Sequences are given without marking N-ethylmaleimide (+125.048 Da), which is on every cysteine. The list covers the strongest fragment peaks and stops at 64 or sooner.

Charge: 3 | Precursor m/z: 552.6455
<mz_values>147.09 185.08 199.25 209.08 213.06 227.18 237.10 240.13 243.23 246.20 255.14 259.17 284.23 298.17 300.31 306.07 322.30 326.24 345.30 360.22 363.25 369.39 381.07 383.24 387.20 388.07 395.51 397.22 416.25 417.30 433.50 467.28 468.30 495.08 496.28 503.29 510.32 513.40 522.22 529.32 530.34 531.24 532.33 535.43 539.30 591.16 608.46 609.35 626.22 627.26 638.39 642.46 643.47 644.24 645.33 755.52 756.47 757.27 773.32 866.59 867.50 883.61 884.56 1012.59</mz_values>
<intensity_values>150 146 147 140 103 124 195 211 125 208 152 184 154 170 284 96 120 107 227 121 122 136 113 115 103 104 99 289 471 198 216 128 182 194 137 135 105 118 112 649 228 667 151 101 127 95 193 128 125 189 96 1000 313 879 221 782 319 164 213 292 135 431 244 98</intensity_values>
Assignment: (+42.01)-ETSGNLEQLLLAVVK, 80%
Peak assignments:
147.09 y1
246.20 y2
255.14 b2-H2O
345.30 y3
360.22 b3
387.20 b7^2
416.25 y4
529.32 y5
530.34 y5 iso1
531.24 b5
532.33 b5 iso1
627.26 b6-NH3
642.46 y6
643.47 y6 iso1
644.24 b6
645.33 b6 iso1
755.52 y7 or b14^2
773.32 b7
866.59 y8-NH3
867.50 y8-NH3 iso1
883.61 y8
884.56 y8 iso1
1012.59 y9

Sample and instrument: Organisms in this study: Homo sapiens and Mus musculus. In situ TCA precipitation, lysis with NEM thiol blocking, acetone re-precipitation, in-gel trypsin digestion; C18 nanoLC 130-min gradient, Orbitrap Fusion Lumos with FAIMS (-40/-55/-70 V), DDA with HCD and ion-trap MS2. Experimental condition: extract: in-gel tryptic digest. Protein cleavage by trypsin. The spectra come from Orbitrap Fusion Lumos, and fragmentation was by HCD. Fragment masses are of low resolution, good to about 0.5 m/z.